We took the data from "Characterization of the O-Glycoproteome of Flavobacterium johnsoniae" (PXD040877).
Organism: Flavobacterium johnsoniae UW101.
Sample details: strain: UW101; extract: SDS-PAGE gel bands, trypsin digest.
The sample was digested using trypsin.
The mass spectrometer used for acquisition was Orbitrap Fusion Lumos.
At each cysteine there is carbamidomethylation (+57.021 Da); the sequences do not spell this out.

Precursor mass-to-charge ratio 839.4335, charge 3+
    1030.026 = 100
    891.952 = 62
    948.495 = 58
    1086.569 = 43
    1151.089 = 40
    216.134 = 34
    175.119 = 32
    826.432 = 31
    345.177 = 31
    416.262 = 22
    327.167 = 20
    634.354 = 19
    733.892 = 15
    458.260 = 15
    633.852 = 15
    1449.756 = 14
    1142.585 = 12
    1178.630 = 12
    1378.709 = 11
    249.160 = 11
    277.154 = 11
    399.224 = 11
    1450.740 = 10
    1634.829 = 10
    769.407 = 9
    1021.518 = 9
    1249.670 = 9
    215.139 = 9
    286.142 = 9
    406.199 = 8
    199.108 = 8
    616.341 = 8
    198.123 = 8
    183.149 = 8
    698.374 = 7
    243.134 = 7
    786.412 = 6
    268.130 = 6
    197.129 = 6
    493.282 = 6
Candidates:
  SKEIYLMNAAEAYFLRAEGALR, probability 0.99
Modified residues: none; Calculated mass: 2515.2893 Da; Bonds covered: 13 of 21; Organism: Flavobacterium johnsoniae; Measured neutral mass: 2515.279 Da
Fragment ions: {"y18++": 1030.026, "y16++": 891.952, "y17++": 948.495, "y19++": 1086.569, "y20++": 1151.089, "b2": 216.134, "y1": 175.119, "y15++": 826.432, "b3": 345.177, "y4": 416.262, "b3-H2O": 327.167, "y11++ M+1": 634.354, "y13++": 733.892, "b4": 458.260, "y11++": 633.852, "y13-NH3": 1449.756, "y20-NH3++": 1142.585, "y10-NH3": 1178.630, "y12-NH3": 1378.709, "IY-CO internal": 249.160, "IY internal": 277.154, "y15-NH3": 1634.829, "y14++": 769.407, "y18-NH3++": 1021.518, "y11-NH3": 1249.670, "EI-CO internal": 215.139, "EIY internal": 406.199, "b2-NH3": 199.108, "y6": 616.341, "b2-H2O": 198.123, "y12++": 698.374, "EI internal": 243.134}